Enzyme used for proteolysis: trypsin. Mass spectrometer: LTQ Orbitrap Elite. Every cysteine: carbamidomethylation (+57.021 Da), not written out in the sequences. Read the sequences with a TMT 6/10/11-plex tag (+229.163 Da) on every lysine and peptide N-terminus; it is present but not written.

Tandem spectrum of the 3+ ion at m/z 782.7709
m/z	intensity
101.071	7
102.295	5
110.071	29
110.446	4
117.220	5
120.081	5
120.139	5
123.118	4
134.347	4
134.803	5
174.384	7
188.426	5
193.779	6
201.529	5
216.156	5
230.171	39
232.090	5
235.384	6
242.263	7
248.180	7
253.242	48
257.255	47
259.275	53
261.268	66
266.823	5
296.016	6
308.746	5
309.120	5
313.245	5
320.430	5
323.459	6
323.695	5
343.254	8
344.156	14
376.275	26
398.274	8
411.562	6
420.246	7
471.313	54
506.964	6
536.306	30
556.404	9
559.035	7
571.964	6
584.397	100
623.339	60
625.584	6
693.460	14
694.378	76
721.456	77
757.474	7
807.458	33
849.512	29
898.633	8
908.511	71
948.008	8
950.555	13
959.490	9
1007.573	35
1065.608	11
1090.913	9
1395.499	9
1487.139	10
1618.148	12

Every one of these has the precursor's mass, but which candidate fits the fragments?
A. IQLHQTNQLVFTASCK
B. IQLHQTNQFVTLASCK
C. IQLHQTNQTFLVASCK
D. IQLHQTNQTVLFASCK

B, namely IQLHQTNQFVTLASCK. Number of matched b and y ions: 10 for A, 13 for B, 10 for C and 10 for D.

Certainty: 99%
Peak labels:
101.071: imm Q
110.071: imm H
120.081: imm F
230.171: cleaved tag
343.254: b1+
344.156: internal-QTN
376.275: y1+
471.313: b2+
536.306: y2+
556.404: a3+
584.397: b3+
623.339: y3+
693.460: a4+
694.378: y4+
721.456: b4+
807.458: y5+
849.512: b5+
908.511: y6+
950.555: b6+
1007.573: y7+